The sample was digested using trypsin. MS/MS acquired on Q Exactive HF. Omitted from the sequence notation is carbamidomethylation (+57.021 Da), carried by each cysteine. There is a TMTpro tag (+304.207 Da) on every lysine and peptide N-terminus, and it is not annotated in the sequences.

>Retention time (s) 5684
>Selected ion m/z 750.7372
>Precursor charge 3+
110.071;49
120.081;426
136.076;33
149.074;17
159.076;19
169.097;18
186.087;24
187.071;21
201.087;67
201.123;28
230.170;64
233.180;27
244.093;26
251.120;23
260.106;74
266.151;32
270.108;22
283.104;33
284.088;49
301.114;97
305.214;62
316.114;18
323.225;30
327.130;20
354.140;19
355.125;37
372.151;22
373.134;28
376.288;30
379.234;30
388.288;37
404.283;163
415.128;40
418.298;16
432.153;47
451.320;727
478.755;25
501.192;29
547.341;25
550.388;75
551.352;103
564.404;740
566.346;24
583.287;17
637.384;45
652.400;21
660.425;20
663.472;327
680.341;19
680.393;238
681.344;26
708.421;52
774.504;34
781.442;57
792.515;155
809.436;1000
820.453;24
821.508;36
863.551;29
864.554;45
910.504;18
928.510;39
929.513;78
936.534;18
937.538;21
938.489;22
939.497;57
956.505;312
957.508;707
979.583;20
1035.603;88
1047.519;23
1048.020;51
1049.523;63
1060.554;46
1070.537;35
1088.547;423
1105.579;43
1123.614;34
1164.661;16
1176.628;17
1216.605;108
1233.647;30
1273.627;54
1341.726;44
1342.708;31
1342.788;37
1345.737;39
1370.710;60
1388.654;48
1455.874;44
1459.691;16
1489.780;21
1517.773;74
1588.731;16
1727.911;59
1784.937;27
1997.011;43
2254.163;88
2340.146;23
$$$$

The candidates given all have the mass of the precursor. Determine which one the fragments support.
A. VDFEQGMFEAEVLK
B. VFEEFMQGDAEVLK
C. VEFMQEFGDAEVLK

B, sequence VFEEFMQGDAEVLK. b and y ions that find a matching peak: 6 for A, 11 for B and 9 for C.

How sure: 99%
Explained peaks: {"809.436": "b4", "564.404": "y2", "451.320": "y1", "120.081": "imm(F)", "663.472": "y3", "956.505": "b5", "680.393": "b3", "404.283": "b1", "792.515": "y4", "551.352": "b2", "301.114": "internal QGD", "1035.603": "y7", "260.106": "internal MQ", "201.087": "internal AE", "305.214": "whole tag", "781.442": "a4", "432.153": "internal MQGD", "928.510": "a5", "774.504": "y4-H2O", "376.288": "a1", "863.551": "y5", "373.134": "internal GDAE", "244.093": "internal GDA", "186.087": "internal QG", "938.489": "b5-H2O", "372.151": "internal QGDA", "187.071": "internal DA", "652.400": "a3", "159.076": "internal DA-CO", "316.114": "internal DAE"}